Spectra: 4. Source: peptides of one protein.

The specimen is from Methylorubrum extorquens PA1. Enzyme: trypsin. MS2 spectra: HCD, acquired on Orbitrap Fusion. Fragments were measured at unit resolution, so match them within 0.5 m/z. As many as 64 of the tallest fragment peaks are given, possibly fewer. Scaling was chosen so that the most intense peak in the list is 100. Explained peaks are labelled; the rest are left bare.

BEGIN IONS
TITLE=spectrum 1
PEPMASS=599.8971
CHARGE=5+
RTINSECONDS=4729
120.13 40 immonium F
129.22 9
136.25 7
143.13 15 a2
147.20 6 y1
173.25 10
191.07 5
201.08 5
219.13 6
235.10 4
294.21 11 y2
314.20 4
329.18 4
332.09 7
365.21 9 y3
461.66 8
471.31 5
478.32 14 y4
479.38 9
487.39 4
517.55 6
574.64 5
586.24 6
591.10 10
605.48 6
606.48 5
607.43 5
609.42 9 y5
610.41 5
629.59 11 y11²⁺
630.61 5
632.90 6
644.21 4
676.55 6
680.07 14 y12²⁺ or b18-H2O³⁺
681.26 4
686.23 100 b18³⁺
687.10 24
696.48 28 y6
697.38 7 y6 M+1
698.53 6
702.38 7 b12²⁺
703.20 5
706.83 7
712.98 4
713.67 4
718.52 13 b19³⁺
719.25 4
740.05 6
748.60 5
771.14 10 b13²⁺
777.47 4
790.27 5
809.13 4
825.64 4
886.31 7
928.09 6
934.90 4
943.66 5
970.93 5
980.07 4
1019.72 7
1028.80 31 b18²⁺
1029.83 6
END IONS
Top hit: GLDFKTEEEVVRHPTDSDPFSMLAFK
Assignment confidence: very strong, 99%

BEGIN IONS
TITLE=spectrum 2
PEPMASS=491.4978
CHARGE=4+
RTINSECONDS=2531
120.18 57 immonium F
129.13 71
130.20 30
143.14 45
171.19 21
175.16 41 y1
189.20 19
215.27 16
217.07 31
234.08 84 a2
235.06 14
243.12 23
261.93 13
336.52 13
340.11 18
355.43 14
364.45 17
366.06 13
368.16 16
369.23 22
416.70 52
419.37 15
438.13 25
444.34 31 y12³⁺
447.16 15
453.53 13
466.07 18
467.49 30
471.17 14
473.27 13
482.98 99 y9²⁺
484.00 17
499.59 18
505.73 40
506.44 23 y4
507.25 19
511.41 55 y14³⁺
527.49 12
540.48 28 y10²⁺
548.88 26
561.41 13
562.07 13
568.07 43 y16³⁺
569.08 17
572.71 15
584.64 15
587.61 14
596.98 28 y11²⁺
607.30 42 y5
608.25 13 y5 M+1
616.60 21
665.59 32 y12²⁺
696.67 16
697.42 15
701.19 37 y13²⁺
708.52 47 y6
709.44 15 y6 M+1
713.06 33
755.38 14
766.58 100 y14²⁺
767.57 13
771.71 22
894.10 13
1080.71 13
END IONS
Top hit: NFGIMAHIDAGKTTTTER
Assignment confidence: very strong, 99%

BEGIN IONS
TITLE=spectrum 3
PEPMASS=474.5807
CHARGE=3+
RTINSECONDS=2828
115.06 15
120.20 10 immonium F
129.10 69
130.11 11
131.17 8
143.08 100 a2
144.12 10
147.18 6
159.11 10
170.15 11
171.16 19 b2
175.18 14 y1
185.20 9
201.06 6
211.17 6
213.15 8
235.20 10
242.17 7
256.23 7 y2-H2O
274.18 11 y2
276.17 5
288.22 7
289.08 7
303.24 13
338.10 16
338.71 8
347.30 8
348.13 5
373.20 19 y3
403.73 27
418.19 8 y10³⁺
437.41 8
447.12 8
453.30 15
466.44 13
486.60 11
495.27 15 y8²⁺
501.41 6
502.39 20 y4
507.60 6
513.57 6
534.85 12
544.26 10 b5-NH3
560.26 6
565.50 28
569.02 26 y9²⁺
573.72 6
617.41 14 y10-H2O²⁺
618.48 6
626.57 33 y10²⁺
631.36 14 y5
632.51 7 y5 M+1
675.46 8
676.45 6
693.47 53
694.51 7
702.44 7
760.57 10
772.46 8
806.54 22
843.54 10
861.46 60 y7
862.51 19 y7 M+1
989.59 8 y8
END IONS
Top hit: GLDFKTEEEVVR
Assignment confidence: very strong, 99%

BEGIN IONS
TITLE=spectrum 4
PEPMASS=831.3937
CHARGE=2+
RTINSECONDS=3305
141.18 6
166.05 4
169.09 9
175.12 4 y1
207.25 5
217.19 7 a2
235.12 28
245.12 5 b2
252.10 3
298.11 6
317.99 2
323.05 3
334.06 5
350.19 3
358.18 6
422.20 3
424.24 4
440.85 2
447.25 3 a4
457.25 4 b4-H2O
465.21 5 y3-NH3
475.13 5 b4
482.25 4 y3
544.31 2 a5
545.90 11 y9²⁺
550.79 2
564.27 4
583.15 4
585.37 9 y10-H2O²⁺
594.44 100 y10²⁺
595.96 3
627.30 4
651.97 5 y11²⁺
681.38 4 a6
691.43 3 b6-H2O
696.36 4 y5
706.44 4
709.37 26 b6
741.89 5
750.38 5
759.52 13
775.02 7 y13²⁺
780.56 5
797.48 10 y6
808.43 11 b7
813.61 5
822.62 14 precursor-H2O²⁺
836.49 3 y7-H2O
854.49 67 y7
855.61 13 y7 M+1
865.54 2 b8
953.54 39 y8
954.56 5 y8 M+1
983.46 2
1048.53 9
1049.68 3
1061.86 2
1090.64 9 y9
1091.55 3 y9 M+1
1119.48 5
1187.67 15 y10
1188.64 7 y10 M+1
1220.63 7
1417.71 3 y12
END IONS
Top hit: IMDDPHVGTITFC(+57.02)R
Assignment confidence: very strong, 99%

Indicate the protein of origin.
Elongation factor G (fusA, A9W4P8).

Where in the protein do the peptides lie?
NFGIMAHIDAGKTTTTER (12-29), GLDFKTEEEVVR (290-301), GLDFKTEEEVVRHPTDSDPFSMLAFK (290-315), IMDDPHVGTITFCR (316-329).

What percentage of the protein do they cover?
Of the 691 residues in the protein, the peptides cover 58, or 8%.